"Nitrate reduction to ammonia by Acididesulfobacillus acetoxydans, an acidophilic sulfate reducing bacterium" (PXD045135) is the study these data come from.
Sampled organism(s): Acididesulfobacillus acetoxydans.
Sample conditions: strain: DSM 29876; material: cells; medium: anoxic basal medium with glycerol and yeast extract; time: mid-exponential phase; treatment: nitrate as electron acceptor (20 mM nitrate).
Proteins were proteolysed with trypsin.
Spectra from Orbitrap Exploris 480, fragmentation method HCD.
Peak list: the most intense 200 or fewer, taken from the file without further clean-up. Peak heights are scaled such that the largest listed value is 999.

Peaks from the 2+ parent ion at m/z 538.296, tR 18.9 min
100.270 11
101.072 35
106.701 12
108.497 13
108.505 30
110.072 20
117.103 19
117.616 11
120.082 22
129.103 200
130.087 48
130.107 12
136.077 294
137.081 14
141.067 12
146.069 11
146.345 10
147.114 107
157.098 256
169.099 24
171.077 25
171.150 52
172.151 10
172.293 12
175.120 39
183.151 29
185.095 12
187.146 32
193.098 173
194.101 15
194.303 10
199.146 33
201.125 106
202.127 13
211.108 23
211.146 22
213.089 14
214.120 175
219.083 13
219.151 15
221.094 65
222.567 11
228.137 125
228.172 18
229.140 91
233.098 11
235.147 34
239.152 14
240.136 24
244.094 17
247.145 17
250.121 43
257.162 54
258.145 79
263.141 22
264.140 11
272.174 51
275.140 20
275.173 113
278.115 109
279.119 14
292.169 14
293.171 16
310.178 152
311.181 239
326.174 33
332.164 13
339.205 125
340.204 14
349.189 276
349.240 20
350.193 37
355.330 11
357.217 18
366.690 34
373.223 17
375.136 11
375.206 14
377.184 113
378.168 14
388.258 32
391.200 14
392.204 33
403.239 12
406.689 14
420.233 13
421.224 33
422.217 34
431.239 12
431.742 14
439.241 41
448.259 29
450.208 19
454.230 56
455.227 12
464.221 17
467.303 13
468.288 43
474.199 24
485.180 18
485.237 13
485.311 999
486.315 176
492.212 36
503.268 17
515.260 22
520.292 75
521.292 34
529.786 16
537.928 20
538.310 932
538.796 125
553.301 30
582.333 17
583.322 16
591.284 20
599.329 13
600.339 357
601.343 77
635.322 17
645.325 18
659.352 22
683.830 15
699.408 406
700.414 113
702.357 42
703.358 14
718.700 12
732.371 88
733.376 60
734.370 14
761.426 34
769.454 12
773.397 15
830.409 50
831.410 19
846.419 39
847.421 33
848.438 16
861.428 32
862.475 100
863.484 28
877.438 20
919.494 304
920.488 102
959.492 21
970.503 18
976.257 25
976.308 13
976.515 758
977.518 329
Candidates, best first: {"VGGYVDPLQK": "99%"}
PTMs: none
Molecular formula: C49H78N12O15
Theoretical neutral mass: 1074.5710 Da
Source protein: Aldehyde ferredoxin oxidoreductase (DEACI_1412, A0A8S0WN67)
Position in protein: 452-461
Taxon: Acididesulfobacillus acetoxydans
Measured neutral mass: 1074.577 Da
Assignments: y1 = 147.114, y2 = 275.173, y3 = 388.258, y4 = 485.311, y5 = 600.339, y6 = 699.408, y7 = 862.475, y7++ = 431.742, y8 = 919.494, y9 = 976.515, b2 = 157.098, b3 = 214.120, b4 = 377.184, b6 = 591.284, y1-NH3 = 130.087, y2-H2O = 257.162, y2-NH3 = 258.145, y4-H2O = 467.303, y4-NH3 = 468.288, y5-H2O = 582.333, y9-NH3 = 959.492, a2 = 129.103, a4 = 349.189, p-NH3++ = 529.786, internal PL-CO = 183.151, internal DP-CO = 185.095, internal GY-CO = 193.098, internal PL = 211.146, internal DP = 213.089, internal GY = 221.094, internal YV-CO = 235.147, internal YV = 263.141, internal GGY = 278.115, internal DPL = 326.174, internal PLQ = 339.205, internal YVD = 378.168, internal DPLQ = 454.230, Q immonium = 101.072, Y immonium = 136.077, a2 13C = 130.107, Y immonium 13C = 137.081, internal GY-CO 13C = 194.101, internal GGY 13C = 279.119, internal PLQ 13C = 340.204, a4 13C = 350.193, y4 13C = 486.315, y5 13C = 601.343, y6 13C = 700.414, y7 13C = 863.484, y9 13C = 977.518